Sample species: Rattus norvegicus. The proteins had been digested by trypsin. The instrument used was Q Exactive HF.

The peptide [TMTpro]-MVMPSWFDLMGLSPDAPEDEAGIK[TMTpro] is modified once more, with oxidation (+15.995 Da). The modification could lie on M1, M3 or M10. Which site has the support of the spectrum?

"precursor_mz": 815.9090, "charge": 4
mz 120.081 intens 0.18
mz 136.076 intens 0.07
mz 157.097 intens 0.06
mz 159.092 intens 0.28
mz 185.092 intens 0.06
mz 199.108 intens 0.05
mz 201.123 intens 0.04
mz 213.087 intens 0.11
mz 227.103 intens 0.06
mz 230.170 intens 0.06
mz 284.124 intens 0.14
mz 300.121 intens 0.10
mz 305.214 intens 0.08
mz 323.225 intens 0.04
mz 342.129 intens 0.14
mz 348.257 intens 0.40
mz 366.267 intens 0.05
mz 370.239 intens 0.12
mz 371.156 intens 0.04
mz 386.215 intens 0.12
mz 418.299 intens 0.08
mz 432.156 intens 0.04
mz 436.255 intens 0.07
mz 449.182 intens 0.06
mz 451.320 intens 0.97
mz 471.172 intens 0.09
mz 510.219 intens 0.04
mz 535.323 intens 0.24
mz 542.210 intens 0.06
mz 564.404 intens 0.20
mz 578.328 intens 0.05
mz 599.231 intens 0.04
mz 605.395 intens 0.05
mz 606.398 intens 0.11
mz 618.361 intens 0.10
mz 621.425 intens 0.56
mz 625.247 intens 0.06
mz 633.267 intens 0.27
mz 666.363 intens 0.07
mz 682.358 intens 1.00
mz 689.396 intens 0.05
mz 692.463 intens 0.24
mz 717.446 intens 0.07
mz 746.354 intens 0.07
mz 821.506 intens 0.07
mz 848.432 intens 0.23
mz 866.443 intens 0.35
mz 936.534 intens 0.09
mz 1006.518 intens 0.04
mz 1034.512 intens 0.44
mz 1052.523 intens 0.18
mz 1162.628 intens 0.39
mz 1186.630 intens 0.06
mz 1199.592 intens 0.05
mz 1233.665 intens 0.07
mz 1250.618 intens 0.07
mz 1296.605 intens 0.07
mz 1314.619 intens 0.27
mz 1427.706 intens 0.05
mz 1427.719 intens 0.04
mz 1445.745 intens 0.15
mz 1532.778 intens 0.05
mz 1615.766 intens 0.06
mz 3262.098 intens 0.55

b1 at 436.255 and b2 at 535.323 can be matched with the modification on M3, but not with it on M1. Agreement with b3 at 682.358, b5 at 866.443 and b8 at 1314.619 is found for M3 but not for M10. Modified at M3: [TMTpro]-MVM[Oxidation]PSWFDLMGLSPDAPEDEAGIK[TMTpro].

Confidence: high
Marked peaks: 120.081 F immonium; 157.097 int PS-CO; 159.092 W immonium; 185.092 int PS; 199.108 int PE-CO; 201.123 int LS; 213.087 int PD; 227.103 int PE; 284.124 int PDA; 300.121 int SPD; 305.214 tag ion; 342.129 int PED; 371.156 int SPDA; 436.255 b1; 449.182 int WFD; 451.320 y1; 471.172 int PEDE; 510.219 int PDAPE; 535.323 b2; 542.210 int PEDEA; 564.404 y2; 599.231 int PEDEAG; 618.361 b3-CH4SO; 621.425 y3; 625.247 int PDAPED; 633.267 int PSWFD; 682.358 b3; 692.463 y4; 746.354 int PSWFDL; 821.506 y5; 848.432 b5-H2O; 866.443 b5; 936.534 y6; 1034.512 b6-H2O; 1052.523 b6; 1162.628 y8; 1199.592 b7; 1233.665 y9; 1250.618 b8-CH4SO; 1296.605 b8-H2O; 1314.619 b8; 1427.706 b9; 1445.745 y11; 1532.778 y12; 1615.766 b11